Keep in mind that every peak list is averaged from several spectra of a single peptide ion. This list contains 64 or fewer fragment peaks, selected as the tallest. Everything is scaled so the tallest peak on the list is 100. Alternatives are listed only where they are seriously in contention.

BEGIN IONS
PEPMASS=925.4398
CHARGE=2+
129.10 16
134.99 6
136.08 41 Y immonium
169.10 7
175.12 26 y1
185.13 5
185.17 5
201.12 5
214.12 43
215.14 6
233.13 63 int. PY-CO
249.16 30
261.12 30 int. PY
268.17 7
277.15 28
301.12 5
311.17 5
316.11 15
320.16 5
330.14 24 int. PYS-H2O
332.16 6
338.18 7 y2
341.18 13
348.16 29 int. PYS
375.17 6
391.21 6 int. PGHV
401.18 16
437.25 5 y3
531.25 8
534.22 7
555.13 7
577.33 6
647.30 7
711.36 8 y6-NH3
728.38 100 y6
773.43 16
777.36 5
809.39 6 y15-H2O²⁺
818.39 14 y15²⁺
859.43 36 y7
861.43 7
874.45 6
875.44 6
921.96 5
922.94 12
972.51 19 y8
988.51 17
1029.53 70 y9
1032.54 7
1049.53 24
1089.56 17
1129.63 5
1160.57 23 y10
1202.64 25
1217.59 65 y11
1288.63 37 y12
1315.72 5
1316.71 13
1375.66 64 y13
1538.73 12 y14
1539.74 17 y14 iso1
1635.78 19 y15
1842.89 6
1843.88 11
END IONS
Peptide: VN(deam)PYSAGMGLMPGHVYR
Match confidence: high, 99%
Modifications: deamidation on N2; Chemical formula: C82H124N22O23S2; Monoisotopic mass: 1848.8651 Da; Intensity explained: 61%; Source protein: 4-aminobutyrate aminotransferase GabT (gabT, P22256); Stretches of unproven order: V1-N2, P12-H14

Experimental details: Taxon: Escherichia coli. For these spectra the fragmentation method was HCD.